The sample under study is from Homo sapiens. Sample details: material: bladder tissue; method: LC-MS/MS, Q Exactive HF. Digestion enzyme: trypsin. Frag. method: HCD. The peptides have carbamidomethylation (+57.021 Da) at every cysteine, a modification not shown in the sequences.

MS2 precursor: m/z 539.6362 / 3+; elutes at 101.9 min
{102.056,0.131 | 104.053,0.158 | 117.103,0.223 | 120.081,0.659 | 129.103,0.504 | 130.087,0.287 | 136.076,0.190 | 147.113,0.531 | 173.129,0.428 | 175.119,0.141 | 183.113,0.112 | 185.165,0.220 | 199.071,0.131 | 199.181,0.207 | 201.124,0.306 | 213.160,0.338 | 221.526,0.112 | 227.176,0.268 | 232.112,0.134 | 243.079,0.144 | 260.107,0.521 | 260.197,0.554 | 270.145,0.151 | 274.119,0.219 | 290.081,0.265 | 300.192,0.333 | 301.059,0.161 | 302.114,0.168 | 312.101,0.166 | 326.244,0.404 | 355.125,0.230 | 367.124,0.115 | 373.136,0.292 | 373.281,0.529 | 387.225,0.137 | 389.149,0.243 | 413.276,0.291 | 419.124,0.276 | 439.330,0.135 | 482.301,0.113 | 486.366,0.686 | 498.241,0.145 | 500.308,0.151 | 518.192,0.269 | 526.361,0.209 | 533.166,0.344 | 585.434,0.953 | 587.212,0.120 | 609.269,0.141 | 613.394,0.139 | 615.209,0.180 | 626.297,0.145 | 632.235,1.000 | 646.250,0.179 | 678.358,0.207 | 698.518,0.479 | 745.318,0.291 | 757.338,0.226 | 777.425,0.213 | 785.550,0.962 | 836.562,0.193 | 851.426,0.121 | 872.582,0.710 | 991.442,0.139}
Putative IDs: {"VCEENLSSLVLLLK": "99%"}
Mods: only the fixed ones; Formula: C71H125N17O23S; Calculated mass: 1615.8855 Da; Error: +0.8 ppm; Matched intensity: 72%; Cleavages seen: 12 of 13; Protein match: ATP-dependent RNA helicase homolog DQX1 (DQX1, Q8TE96); Protein's organism: Homo sapiens; Order not shown by the fragments: V1-C2
Fragment annotation:
y1 +K 147.113
y2 +L 260.197
y3 +L 373.281
y4 +L 486.366
y5 +V 585.434
y6 +L 698.518
y7 +S 785.550
y8 +S 872.582
b2 +VC 260.107
b3 +E 389.149
b4 +E 518.192
b5 +N 632.235
b6 +L 745.318
y1-18 129.103
y1-17 130.087
b5-17 615.209
a2 232.112
internal-LS-28 173.129
internal-LS-18 183.113
internal-LV-28 185.165
internal-LL-28 199.181
internal-LS 201.124
internal-LV 213.160
internal-LL 227.176
internal-CE 290.081
internal-SLV 300.192
internal-LVL 326.244
internal-EEN-18 355.125
internal-EEN 373.136
internal-SSLV 387.225
internal-SLVL 413.276
internal-CEE 419.124
internal-LVLL 439.330
internal-CEEN 533.166
E immonium 102.056